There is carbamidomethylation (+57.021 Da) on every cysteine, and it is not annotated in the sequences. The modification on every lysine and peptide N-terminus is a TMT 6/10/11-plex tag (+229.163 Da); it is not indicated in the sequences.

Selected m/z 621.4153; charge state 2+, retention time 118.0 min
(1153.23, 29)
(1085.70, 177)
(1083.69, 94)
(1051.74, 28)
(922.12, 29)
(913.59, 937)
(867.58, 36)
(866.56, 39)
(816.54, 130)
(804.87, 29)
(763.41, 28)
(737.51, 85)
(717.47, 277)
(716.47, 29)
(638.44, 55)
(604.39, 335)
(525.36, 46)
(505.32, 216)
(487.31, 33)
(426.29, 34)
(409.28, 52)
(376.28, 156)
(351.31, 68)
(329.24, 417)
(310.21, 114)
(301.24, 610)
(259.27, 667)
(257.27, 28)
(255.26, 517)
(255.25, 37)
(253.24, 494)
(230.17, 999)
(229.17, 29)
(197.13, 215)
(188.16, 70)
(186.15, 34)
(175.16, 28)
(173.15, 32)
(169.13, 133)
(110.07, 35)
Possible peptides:
1. VPVIVEK	0.99
Modifications: only the fixed ones | Molecular formula: C53[13C]8H106N10[15N]2O14 | Calculated monoisotopic mass: 1240.8161 Da | Precursor mass error: -0.0 ppm | Cleavages seen: 6 of 6 | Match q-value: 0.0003 | Stretches of unproven order: none
Explained peaks: 169.13 PV-CO internal; 197.13 PV internal; 230.17 intact tag; 301.24 a1+; 310.21 PVI internal; 329.24 b1+; 376.28 y1+; 409.28 PVIV internal; 426.29 b2+; 487.31 y2-H2O+; 505.32 y2+; 525.36 b3+; 604.39 y3+; 638.44 b4+; 717.47 y4+; 737.51 b5+; 816.54 y5+; 866.56 b6+; 913.59 y6+

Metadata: The material is from Mytilus galloprovincialis. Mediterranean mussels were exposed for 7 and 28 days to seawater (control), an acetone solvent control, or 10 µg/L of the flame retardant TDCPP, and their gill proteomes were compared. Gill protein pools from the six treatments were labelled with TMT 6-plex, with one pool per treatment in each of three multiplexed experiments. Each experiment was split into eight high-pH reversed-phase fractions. The sample: run type: fraction series; material: gills; mixed conditions: control, solvent control (acetone) and TDCPP 10 µg/L at 7 and 28 days; extract: high pH reversed-phase peptide fraction; fraction: fraction 6. Digest: trypsin. Instrument for these spectra: LTQ Orbitrap Elite.